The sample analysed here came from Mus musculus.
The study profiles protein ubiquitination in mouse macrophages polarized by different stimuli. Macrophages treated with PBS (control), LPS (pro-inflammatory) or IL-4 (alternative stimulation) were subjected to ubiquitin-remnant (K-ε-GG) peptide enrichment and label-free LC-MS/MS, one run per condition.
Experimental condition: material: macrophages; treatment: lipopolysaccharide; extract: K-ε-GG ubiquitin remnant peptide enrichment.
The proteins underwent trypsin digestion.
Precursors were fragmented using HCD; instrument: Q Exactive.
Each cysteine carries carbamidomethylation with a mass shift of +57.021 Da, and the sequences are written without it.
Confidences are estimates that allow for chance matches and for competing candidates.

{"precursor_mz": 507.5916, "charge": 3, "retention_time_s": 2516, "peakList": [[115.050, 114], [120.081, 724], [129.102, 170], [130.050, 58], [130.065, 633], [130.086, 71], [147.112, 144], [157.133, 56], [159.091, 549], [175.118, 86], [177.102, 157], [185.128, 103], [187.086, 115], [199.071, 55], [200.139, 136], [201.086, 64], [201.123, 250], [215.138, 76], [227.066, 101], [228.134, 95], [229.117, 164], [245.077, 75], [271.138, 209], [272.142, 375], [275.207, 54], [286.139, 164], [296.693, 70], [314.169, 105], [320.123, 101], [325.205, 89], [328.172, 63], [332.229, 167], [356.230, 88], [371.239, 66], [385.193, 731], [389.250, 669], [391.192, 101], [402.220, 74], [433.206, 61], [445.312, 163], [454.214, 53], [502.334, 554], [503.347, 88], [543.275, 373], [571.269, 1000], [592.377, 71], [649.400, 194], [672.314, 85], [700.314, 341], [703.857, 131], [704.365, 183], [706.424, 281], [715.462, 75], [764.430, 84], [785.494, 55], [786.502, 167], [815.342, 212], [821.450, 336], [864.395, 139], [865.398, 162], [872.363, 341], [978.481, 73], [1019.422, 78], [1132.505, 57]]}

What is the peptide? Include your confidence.
RNGGWEDGFIK[GG]K, 99%

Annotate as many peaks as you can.
115.050 is internal GG, 120.081 is F immonium, 129.102 is y1-H2O, 130.086 is y1-NH3, 147.112 is y1, 159.091 is W immonium, 227.066 is internal ED-H2O, 245.077 is internal ED, 286.139 is b5++, 320.123 is internal DGF, 325.205 is y4++, 328.172 is b3, 356.230 is internal IK[GG], 371.239 is y2-H2O, 385.193 is b4, 389.250 is y2, 402.220 is y6-H2O++, 433.206 is internal DGFI, 502.334 is y3, 543.275 is a5, 571.269 is b5, 649.400 is y4, 700.314 is b6, 706.424 is y5, 815.342 is b7, 821.450 is y6, 872.363 is b8, 1019.422 is b9, 1132.505 is b10